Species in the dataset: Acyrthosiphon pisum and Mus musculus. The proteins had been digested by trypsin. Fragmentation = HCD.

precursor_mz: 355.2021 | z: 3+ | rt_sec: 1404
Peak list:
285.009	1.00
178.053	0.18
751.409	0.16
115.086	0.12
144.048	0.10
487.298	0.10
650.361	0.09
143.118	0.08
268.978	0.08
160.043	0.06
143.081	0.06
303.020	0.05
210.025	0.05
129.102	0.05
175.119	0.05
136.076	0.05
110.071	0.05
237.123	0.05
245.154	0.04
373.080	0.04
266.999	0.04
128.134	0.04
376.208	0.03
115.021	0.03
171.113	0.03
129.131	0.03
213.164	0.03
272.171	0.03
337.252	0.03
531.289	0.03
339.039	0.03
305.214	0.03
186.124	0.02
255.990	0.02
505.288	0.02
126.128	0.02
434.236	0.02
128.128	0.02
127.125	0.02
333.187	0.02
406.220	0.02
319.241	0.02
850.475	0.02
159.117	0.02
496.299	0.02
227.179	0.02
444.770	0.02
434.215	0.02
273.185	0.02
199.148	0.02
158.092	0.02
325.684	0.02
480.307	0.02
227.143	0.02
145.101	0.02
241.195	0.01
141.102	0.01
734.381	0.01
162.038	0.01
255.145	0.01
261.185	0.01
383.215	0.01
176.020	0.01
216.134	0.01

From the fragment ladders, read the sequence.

Neutral precursor mass: 1062.584 Da, from m/z 355.2021 at charge 3+.

y ions, from the C-terminus, starting at water plus a proton (19.018):
y1 175.119: +156.101 = R
y2 272.171: +97.052 = P
y4 487.298: +215.127 = possibly K + S (order not shown)
y5 650.361: +163.063 = Y
y6 751.409: +101.048 = T
y7 850.475: +99.066 = V
The whole peptide (MH+) lies 213.12 above the last y ion, matching possibly G + R, or N + V (order not shown)

Putting the steps together: <gap 213.12>VTY<gap 215.127>PR. This is not a full sequence.

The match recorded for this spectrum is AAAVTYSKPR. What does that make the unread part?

- AAA: calculated 213.111, observed 213.12
- SK: calculated 215.127, observed 215.127
Calculated mass 1062.582 Da; observed 1062.584 Da.

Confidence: very strong, 99%
Fragment assignments: [(115.086, "a2"), (136.076, "immonium Y"), (143.081, "b2"), (158.092, "y1-NH3"), (175.119, "y1"), (186.124, "a3"), (255.145, "y2-NH3"), (272.171, "y2"), (325.684, "y5(2+)"), (376.208, "y6(2+)"), (487.298, "y4"), (650.361, "y5"), (734.381, "y6-NH3"), (751.409, "y6"), (850.475, "y7")]